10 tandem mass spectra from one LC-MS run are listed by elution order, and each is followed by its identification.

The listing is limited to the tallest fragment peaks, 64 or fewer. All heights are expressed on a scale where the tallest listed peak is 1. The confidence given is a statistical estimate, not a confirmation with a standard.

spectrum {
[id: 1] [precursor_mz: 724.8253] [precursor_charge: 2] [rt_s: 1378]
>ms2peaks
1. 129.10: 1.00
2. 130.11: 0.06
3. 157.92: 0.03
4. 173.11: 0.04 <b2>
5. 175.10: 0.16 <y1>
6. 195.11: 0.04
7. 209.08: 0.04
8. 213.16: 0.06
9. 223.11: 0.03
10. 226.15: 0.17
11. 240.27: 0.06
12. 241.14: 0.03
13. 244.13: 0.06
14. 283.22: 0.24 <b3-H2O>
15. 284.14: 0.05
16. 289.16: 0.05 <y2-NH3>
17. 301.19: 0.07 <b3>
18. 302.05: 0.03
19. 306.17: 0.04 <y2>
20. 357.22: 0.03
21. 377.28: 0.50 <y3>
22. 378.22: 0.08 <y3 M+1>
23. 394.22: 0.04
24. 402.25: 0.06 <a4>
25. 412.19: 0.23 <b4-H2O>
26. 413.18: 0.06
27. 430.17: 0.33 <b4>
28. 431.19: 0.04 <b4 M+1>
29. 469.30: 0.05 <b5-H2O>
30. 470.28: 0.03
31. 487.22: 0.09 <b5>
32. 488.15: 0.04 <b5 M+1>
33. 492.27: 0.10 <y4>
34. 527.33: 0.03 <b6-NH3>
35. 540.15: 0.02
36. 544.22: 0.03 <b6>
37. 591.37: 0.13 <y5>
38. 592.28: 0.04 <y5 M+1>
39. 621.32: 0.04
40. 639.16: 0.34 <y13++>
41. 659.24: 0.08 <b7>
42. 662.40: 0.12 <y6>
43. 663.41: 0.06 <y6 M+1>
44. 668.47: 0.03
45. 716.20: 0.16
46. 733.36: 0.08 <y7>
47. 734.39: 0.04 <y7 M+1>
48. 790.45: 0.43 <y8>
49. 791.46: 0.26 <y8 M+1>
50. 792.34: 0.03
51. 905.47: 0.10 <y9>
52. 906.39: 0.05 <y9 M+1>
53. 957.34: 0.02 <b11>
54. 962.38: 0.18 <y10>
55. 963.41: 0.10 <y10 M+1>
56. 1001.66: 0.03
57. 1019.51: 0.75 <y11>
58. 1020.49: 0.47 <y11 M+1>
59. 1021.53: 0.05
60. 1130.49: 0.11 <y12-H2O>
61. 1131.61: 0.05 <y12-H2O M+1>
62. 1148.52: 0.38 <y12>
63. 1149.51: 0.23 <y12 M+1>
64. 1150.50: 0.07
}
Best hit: GDKEGGDGAAVDAMR 99%
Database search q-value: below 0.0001 | Residues whose order the peaks leave open: G1-D2

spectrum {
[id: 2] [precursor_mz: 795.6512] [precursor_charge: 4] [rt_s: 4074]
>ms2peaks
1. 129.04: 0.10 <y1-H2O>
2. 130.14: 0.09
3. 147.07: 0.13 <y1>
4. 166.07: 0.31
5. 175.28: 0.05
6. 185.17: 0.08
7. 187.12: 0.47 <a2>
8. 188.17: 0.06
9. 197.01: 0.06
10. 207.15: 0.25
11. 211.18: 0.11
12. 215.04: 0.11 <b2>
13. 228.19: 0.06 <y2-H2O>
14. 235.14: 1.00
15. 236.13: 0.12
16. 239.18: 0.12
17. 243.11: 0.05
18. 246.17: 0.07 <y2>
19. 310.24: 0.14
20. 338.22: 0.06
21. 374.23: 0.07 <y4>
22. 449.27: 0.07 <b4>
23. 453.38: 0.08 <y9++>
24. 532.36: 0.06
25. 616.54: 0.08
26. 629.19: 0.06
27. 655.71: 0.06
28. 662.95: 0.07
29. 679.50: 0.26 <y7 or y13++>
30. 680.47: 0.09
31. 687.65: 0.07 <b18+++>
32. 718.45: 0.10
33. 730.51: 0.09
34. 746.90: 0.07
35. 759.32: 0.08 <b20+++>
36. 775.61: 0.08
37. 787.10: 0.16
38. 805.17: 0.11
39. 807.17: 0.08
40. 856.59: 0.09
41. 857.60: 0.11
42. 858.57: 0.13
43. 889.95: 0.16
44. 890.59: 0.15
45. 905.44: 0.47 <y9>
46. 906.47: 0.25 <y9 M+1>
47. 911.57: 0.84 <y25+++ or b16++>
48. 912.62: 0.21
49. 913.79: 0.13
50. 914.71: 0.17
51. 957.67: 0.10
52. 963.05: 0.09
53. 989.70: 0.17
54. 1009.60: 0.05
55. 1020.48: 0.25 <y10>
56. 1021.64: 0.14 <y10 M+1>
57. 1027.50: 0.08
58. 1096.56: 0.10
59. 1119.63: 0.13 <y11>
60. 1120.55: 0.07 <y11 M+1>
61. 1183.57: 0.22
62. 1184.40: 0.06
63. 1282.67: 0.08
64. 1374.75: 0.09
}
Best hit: TLPHPFVDRDM[Oxidation]VIVADTHVDPEFGTGAVK 90%
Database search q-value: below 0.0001 | Residues whose order the peaks leave open: T1-L2, P3-H4, P5-H18, P21-T25, G26-A27

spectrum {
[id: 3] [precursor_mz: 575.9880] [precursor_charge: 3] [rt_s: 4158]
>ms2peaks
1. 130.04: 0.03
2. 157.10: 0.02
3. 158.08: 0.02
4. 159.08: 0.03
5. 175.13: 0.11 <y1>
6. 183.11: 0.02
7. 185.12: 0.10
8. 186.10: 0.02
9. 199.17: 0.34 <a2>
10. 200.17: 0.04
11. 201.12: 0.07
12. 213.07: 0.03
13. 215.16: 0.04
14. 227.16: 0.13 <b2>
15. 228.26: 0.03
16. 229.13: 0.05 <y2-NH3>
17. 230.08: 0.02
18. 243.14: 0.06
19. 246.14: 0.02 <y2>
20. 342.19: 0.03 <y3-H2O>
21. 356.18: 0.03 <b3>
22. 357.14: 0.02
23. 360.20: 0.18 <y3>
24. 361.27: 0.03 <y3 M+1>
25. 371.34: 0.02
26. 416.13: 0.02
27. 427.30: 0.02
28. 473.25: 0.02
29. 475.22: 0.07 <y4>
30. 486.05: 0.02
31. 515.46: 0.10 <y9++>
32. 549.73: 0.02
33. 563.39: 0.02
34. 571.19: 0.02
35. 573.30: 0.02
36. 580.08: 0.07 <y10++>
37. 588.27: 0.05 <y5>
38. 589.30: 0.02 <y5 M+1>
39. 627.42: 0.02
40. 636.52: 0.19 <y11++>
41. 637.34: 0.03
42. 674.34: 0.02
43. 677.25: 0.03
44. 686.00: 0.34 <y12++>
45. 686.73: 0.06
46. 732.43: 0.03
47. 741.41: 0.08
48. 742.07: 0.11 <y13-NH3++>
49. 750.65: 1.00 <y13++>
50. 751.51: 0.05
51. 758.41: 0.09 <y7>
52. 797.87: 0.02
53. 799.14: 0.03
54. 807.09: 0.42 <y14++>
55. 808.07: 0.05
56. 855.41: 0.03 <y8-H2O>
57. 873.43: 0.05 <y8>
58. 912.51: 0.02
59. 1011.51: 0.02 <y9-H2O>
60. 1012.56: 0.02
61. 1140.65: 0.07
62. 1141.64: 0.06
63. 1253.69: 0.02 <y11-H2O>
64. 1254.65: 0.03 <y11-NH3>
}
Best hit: ILEVIERDGLLDNAR 99%
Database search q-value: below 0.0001 | Residues whose order the peaks leave open: G9-L10

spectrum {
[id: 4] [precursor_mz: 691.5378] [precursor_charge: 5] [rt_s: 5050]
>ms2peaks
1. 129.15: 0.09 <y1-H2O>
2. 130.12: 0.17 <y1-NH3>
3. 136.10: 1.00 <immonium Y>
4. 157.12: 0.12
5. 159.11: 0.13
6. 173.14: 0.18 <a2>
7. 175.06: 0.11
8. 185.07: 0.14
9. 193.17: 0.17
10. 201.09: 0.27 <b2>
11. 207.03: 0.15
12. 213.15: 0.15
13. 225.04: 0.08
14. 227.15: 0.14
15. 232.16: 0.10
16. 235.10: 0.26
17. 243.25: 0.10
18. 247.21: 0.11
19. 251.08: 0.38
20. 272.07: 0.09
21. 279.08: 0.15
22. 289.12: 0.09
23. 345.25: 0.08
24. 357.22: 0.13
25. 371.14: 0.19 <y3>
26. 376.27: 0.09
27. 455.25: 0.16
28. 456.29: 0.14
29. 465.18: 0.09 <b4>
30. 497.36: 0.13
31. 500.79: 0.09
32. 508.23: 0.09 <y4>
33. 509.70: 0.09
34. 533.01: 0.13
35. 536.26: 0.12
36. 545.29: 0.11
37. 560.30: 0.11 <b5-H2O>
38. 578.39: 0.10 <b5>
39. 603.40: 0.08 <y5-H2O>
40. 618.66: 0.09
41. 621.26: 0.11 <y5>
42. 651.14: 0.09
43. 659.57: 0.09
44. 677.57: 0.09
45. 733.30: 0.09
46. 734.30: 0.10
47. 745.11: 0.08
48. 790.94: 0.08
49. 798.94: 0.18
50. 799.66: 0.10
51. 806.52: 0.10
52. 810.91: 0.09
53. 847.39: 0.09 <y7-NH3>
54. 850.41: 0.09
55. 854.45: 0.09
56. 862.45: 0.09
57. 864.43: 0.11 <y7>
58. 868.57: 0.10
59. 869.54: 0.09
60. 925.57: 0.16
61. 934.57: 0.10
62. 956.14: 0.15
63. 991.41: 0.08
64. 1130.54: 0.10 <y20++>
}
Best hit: AEYTLPELDYDYAALEPHISGQINEIHHSK 90%
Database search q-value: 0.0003 | Residues whose order the peaks leave open: A1-E2, Y3-T4, P6-Y10, D11-I23, N24-E25, H28-K30

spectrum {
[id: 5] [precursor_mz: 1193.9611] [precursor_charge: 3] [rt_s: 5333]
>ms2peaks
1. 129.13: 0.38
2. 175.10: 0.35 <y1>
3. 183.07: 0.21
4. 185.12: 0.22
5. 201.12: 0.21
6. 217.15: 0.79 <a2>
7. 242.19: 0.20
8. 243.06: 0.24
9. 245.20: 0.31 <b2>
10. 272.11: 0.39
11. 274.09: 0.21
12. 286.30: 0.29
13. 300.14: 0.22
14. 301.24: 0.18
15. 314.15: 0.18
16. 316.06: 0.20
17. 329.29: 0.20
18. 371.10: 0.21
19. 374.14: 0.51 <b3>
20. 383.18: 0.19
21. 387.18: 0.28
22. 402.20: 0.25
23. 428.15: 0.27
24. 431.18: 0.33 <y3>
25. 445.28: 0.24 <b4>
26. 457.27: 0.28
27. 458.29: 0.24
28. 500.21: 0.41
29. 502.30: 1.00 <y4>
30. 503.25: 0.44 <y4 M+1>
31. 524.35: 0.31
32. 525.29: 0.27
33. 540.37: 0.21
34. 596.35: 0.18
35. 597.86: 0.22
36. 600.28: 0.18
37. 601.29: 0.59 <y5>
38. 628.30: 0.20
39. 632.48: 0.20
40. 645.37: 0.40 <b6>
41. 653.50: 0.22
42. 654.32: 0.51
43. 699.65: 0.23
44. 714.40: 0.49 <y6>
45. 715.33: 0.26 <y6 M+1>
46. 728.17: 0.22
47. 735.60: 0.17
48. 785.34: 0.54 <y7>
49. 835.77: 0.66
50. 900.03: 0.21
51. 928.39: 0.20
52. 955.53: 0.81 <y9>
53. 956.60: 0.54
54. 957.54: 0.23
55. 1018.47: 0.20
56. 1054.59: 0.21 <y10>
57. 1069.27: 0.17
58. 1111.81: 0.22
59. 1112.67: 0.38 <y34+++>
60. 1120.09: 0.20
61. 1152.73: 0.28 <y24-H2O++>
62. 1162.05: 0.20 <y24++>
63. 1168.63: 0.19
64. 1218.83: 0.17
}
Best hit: MIEAAEVSGELKPGGTIVEPTSGNTGVGLALVAQQR 90%
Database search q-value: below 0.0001 | Residues whose order the peaks leave open: M1-I2, A5-E6, V7-K12, P13-G26, G28-L29

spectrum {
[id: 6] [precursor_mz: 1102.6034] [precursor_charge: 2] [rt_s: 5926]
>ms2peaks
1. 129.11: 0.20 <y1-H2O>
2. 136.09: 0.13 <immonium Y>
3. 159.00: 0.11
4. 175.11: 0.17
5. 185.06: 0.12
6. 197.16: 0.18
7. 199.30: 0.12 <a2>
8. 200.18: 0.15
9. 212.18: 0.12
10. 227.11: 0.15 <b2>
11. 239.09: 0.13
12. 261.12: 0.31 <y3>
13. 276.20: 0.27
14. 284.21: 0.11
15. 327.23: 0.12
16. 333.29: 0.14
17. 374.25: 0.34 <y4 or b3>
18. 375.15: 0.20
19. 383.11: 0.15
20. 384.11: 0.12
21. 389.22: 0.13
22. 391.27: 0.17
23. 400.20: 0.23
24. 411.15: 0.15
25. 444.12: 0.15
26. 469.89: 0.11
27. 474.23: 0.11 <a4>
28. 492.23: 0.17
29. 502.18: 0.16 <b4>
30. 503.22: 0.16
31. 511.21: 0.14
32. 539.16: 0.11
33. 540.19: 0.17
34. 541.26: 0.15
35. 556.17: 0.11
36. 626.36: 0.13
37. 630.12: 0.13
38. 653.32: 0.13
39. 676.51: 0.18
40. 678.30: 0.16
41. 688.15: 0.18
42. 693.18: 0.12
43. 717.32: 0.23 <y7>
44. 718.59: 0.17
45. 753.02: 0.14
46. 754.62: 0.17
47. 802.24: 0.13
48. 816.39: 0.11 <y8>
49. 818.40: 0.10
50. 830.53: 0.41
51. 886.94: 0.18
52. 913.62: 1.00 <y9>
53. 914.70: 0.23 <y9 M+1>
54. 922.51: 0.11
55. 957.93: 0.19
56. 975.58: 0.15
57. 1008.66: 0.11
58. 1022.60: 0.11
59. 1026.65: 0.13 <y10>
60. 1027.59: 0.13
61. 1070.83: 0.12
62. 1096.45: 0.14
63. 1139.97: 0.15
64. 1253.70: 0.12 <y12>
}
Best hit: LIM[Oxidation]QYASQNLIPVTLELGGK 99%
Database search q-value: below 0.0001 | Residues whose order the peaks leave open: M3-Q4, Y5-Q8, N9-L10, T14-L17, G18-K20

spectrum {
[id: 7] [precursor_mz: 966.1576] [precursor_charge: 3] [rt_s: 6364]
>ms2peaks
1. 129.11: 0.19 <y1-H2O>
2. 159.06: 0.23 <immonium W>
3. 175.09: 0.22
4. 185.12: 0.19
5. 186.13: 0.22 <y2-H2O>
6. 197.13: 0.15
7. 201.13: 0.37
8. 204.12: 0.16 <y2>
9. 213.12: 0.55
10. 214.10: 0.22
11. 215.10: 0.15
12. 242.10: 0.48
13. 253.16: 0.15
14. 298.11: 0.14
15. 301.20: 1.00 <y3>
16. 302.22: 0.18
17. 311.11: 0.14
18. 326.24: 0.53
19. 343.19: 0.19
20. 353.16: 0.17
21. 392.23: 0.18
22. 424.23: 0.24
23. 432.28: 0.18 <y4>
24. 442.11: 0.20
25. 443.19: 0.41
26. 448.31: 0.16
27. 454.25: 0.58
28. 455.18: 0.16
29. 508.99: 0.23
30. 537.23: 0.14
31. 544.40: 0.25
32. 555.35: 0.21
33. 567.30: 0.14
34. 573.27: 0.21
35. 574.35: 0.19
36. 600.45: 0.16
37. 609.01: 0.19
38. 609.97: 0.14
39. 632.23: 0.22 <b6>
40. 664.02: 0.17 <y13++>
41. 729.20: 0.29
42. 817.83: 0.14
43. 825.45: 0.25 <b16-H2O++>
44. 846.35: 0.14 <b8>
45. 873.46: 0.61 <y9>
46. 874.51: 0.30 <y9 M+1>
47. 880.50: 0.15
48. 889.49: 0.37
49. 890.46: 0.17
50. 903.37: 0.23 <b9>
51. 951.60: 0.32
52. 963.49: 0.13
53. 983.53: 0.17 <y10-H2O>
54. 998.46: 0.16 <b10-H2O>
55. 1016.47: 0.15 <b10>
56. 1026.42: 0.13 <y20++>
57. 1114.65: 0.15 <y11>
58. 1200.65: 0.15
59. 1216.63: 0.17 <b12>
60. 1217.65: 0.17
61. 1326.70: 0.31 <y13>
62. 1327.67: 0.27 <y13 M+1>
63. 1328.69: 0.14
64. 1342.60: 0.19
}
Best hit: WM[Oxidation]GSGPLTGLAEIQLPDLQPGSSIMPGK 90%
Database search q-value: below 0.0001 | Residues whose order the peaks leave open: W1-P6, L7-T8, A11-E12, I13-L15, P16-D17, L18-Q19, P20-I24, G27-K28

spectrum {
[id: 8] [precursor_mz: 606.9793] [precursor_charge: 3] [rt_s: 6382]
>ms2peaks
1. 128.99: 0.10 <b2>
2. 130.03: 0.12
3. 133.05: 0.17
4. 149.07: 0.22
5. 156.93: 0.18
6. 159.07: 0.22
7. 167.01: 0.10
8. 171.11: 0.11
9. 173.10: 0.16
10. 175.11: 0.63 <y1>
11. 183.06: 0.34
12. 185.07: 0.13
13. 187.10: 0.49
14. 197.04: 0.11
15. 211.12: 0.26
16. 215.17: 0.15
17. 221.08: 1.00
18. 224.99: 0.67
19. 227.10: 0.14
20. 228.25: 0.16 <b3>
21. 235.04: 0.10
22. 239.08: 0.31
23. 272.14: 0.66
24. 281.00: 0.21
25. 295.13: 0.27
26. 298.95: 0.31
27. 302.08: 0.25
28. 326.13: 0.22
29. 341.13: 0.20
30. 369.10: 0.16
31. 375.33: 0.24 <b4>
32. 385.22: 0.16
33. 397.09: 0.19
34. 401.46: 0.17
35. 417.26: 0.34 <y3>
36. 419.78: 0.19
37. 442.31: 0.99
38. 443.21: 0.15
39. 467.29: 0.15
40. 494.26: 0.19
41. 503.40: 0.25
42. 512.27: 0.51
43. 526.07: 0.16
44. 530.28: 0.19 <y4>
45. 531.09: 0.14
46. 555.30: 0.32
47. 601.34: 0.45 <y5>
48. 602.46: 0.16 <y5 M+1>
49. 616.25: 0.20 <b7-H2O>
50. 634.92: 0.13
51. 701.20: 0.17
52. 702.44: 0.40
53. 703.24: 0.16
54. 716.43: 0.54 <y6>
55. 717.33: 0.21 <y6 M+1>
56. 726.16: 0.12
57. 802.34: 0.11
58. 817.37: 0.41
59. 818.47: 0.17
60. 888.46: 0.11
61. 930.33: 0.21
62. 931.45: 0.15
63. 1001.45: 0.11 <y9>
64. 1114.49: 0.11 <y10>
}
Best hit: AGVFSGDALADVDALLER 99%
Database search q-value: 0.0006 | Residues whose order the peaks leave open: A1-G2, S5-A8, A10-V12, L16-E17

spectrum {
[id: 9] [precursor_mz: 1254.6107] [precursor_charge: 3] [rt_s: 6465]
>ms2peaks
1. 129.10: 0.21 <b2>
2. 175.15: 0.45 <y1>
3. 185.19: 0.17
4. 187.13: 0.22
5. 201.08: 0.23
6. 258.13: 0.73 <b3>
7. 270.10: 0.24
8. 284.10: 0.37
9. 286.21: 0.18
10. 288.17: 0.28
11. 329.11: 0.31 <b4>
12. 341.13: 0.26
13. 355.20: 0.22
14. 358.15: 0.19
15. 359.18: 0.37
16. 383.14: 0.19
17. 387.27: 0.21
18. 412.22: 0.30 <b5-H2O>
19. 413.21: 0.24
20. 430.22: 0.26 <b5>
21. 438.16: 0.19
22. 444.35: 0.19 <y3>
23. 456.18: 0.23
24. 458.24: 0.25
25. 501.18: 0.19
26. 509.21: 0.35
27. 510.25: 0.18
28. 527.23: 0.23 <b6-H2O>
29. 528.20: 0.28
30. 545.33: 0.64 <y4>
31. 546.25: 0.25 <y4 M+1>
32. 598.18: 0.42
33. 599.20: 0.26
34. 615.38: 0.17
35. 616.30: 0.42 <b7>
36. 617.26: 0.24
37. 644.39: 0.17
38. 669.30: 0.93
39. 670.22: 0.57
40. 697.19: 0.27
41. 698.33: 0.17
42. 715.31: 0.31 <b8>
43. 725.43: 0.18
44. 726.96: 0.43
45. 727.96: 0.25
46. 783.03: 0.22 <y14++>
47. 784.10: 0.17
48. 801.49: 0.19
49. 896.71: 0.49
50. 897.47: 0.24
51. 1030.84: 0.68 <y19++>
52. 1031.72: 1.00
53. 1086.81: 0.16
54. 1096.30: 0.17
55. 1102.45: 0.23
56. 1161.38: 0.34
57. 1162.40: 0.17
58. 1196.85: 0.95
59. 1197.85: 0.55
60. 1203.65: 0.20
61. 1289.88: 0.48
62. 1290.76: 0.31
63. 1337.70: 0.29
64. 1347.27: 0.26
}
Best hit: AGEATDAVIDELADAMEPGDIIIDGGNALYTDTIRR 90%
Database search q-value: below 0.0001 | Residues whose order the peaks leave open: A1-G2, D6-A7, I9-E17, P18-I22, I23-D32, I34-R35

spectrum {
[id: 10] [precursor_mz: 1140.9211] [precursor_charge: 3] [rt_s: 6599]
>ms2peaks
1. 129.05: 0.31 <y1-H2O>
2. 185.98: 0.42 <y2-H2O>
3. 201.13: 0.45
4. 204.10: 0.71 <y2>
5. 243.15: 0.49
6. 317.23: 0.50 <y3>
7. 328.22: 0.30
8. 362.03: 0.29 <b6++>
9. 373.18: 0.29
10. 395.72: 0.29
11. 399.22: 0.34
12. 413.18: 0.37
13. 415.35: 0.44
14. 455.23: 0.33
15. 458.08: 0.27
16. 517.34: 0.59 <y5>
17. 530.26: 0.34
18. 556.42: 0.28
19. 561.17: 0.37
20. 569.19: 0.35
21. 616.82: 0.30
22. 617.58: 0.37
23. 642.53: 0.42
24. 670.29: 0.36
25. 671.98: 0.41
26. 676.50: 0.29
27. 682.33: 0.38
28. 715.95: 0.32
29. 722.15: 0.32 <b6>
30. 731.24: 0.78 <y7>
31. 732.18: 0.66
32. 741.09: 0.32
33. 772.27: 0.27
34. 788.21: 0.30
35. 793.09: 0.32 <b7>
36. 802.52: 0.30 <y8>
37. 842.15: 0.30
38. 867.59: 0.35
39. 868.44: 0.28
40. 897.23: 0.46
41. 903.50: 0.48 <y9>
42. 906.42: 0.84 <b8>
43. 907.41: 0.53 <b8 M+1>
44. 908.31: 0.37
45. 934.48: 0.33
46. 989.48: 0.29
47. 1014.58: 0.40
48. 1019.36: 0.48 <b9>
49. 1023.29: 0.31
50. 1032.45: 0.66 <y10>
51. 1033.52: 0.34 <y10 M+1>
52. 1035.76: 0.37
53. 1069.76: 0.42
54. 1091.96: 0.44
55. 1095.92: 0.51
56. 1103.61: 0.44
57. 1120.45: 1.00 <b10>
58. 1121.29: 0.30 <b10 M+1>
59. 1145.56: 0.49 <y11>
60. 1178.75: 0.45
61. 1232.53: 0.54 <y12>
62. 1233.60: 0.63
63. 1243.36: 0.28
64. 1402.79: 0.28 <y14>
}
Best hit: AM[Oxidation]LQDM[Oxidation]AILTGGQVISEEVGLSLETADVSLLGK 99%
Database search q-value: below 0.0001 | Residues whose order the peaks leave open: A1-M6, G11-V19, G20-L21, D27-V28, S29-L30, G32-K33

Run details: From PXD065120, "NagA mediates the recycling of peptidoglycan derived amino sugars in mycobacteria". Sample species: Mycolicibacterium smegmatis. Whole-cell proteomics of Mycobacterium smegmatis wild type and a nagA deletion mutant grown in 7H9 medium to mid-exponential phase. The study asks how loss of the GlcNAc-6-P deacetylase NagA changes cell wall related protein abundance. Conditions of this sample: material: whole cells; medium: Middlebrook 7H9; time: mid-exponential phase (OD600 0.8); genotype: nagA deletion mutant. The enzyme used for digestion was trypsin. MS used: Orbitrap Fusion. Fragment m/z values are accurate only to about 0.5.